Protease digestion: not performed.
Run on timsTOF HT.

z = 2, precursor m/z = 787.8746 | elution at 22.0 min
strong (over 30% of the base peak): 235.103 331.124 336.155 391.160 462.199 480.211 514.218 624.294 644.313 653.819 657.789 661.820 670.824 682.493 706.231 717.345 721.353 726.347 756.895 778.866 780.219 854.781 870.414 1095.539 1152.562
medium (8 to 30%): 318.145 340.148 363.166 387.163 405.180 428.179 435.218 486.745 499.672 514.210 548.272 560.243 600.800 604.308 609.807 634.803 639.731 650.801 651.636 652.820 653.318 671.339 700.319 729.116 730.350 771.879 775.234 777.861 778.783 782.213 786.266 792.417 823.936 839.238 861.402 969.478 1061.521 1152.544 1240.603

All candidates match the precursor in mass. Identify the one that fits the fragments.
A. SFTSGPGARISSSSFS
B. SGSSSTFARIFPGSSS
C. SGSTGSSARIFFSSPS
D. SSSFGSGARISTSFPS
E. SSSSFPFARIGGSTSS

SFTSGPGARISSSSFS (A). Matches among the b and y ions: 12 for A, 0 for B, 0 for C, 0 for D and 0 for E.

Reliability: 99%
Interpreted peaks:
- 1095.539: y11
- 778.866: p-18^2
- 661.820: b14^2
- 462.199: b5-18
- 336.155: b3
- 670.824: y14^2
- 1152.562: y12
- 726.347: b15-18^2
- 514.218: y5
- 480.211: b5
- 870.414: y8
- 653.819: b14-17^2 13C
- 235.103: b2
- 653.318: b14-17^2
- 548.272: y11^2
- 652.820: b14-18^2
- 1061.521: b11
- 340.148: y3
- 405.180: b4-18
- 318.145: b3-18